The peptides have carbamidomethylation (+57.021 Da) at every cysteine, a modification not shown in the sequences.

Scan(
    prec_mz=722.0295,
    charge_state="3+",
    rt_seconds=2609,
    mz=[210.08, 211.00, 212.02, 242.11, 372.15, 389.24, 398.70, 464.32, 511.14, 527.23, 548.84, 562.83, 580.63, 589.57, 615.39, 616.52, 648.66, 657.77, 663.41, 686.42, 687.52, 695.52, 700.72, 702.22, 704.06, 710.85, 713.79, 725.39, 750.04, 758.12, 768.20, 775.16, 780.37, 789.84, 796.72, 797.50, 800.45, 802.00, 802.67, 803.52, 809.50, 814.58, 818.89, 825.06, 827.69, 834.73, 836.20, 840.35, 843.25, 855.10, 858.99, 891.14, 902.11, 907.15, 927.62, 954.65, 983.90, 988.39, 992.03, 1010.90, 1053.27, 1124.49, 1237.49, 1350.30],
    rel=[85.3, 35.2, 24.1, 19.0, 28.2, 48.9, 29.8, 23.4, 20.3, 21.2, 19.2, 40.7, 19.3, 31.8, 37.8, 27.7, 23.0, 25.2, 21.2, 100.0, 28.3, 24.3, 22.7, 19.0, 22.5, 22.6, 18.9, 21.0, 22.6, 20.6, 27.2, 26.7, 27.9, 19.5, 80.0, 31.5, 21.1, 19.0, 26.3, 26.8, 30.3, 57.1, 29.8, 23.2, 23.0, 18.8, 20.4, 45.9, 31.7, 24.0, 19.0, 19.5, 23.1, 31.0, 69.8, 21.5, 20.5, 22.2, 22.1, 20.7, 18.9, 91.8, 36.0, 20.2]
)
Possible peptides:
* SSDDMKTCAGAILQALINQK: 90%
Monoisotopic mass: 2163.0664 Da
Explained intensity: 30%
Backbone bonds with an ion: 8 of 19
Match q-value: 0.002
Protein match: Myosin-1 (myo-1, P02567)
Location: 737-756
Neutral mass: 2163.067 Da
Order not fixed by the main ion series: S1-T7, C8-G10, N18-K20
Peak assignments: 389.24 [y3]; 464.32 [y8^2+]; 527.23 [b10^2+]; 562.83 [b11^2+]; 615.39 [y5]; 686.42 [y6]; 687.52 [y6 isotope]; 700.72 [y13^2+]; 814.58 [y7]; 927.62 [y8]; 1124.49 [b11]; 1237.49 [b12]

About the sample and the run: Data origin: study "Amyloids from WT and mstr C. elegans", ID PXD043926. Organism of origin: Caenorhabditis elegans. Experimental condition: strain: N2; genotype: wild type; material: whole worms; time: young adult; extract: amyloid enrichment (water-recovered, NaCl-precipitated insoluble fraction). Digestion of the proteins employed trypsin. Measured on Orbitrap Fusion Lumos (HCD). Fragment tolerance: 0.5 m/z.